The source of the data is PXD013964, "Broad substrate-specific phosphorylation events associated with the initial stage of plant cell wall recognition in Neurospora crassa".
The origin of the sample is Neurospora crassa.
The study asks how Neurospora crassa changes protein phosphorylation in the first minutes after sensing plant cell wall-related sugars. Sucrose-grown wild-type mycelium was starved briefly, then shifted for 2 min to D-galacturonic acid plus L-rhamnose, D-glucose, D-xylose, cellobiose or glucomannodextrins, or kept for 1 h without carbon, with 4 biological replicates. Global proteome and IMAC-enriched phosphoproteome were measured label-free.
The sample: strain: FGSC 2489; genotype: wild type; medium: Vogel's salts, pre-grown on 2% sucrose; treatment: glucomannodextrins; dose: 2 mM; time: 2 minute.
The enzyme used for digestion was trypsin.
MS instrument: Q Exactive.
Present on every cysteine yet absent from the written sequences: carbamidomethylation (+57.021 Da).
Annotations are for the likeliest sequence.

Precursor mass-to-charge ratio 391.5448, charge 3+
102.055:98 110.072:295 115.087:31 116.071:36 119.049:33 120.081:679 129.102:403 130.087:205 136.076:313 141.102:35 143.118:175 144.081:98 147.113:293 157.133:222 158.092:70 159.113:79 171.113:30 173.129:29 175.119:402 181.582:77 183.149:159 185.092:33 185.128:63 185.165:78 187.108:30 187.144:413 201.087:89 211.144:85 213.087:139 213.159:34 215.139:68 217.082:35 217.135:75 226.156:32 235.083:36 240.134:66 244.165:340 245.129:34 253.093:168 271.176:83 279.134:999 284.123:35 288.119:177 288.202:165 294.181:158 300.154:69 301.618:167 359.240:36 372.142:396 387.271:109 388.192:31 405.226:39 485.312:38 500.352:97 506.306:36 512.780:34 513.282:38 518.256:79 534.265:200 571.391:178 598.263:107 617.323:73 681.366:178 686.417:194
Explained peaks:
- 110.07: H immonium
- 158.09: y1-NH3
- 175.12: y1
- 235.08: b2-H2O
- 253.09: b2
- 271.18: y2-NH3
- 284.12: int. PDA
- 288.20: y2
- 300.15: int. DAL
- 301.62: b5++
- 372.14: b3-H2O
- 387.27: y3
- 500.35: y4
- 571.39: y5
- 686.42: y6
Possible peptides:
  HDHPDALVLR 0.99
Mods: none | Formula: C51H81N17O15 | Precursor error: +2.4 ppm | Explained intensity: 26% | Bond coverage: 7 of 9 | From protein: CRAL/TRIO domain-containing protein (NCU06877, V5IM77) | Position in protein: 316-325 | Protein's organism: Neurospora crassa | Stretches of unproven order: H1-D2, H3-P4